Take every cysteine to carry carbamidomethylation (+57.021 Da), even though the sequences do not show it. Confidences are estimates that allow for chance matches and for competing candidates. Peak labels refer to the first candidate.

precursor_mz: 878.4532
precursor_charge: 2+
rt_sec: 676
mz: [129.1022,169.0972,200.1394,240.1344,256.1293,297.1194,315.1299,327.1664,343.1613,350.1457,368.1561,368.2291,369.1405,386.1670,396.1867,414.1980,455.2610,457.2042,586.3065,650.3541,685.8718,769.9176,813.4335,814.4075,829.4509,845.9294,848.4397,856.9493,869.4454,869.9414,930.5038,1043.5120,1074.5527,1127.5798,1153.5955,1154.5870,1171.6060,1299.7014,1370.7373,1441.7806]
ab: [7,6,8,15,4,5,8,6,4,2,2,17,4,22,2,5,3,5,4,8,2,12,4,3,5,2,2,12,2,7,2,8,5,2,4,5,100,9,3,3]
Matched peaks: 129.1022: y1-H2O; 169.0972: internal PA; 200.1394: y2-H2O; 240.1344: internal PAA; 256.1293: internal SPA; 297.1194: b3-H2O; 315.1299: b3; 327.1664: internal SPAA; 343.1613: internal PGST; 368.1561: b4-H2O; 368.2291: internal PAAK; 386.1670: b4; 457.2042: b5; 586.3065: y12++; 650.3541: y13++; 685.8718: y14++; 769.9176: y16++; 813.4335: y17++; 829.4509: y8; 869.4454: precursor-H2O++; 869.9414: precursor-NH3++; 930.5038: y9; 1074.5527: y11; 1153.5955: y12-H2O; 1154.5870: y12-NH3; 1171.6060: y12; 1299.7014: y13; 1370.7373: y14; 1441.7806: y15
Top hit: (+43.01)-SSPAAKPGSTPSRPSSAK (very strong)
Modifications: carbamylation on the N-terminus; Formula: C72H122N24O27; Monoisotopic mass: 1754.8911 Da; Share of listed intensity explained: 86%; From protein: Microtubule-associated protein RP/EB family member 2 (MAPRE2, Q15555); Location: 208-225; Species: Homo sapiens; Measured neutral mass: 1754.892 Da

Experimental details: Source species: Homo sapiens. Conditions of this sample: clinical group: histologically normal; time: adult; material: natural killer cells; extract: basic reversed-phase peptide fractionation; method: basic reversed-phase fractionation, LTQ Orbitrap Elite; fraction: 02. Digestion of the proteins employed trypsin. How were the ions fragmented? By HCD.